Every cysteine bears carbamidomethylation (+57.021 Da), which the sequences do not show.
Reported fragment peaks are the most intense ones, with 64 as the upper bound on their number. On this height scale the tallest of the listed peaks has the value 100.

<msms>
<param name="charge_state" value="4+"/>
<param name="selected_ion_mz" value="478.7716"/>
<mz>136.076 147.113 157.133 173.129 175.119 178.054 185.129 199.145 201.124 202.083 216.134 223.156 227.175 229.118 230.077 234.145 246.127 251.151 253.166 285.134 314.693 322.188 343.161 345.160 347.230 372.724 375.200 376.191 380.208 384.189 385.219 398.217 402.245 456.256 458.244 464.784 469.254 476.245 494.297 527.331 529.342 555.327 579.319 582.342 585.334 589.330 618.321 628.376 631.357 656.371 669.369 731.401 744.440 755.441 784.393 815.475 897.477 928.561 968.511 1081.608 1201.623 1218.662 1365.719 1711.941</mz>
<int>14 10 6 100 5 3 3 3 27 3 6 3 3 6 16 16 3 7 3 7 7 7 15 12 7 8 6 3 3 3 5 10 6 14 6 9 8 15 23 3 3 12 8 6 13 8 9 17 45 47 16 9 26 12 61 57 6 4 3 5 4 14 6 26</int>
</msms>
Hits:
1) SILRDAVNDLALHFLSK (confidence 99%)
PTMs: none; Formula: C86H142N24O25; Protein: T-complex protein 1 subunit delta (NEMVEDRAFT_v1g176357, A7T288); Taxon: Nematostella vectensis; Neutral mass: 1911.057 Da; Order not fixed by the main ion series: S1-I2, L3-D5, N8-D9
Explained peaks:
147.113	y1+
157.133	int. LA-CO
173.129	a2+
185.129	int. LA
201.124	b2+
202.083	int. ND-CO
216.134	y2-H2O+
223.156	int. LH-CO
227.175	int. IL
229.118	int. DL
230.077	int. ND
234.145	y2+
251.151	int. LH
285.134	int. HF
322.188	int. ALH
343.161	int. NDL
347.230	y3+
372.724	y6++
385.219	int. LRD
398.217	int. LHF
456.256	int. LRDA
464.784	y8++
469.254	int. ALHF
494.297	y4+
579.319	y10++
585.334	b5+
589.330	b16+++
628.376	a6+
631.357	y5+
656.371	b6+
744.440	y6+
755.441	b7+
815.475	y7+
928.561	y8+
1711.941	y15+

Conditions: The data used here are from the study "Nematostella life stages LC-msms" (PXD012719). This sample is of Nematostella vectensis origin. The protease here was trypsin. MS used: Q Exactive. Where isotope peaks gave a fragment's charge, it was converted to its singly charged m/z.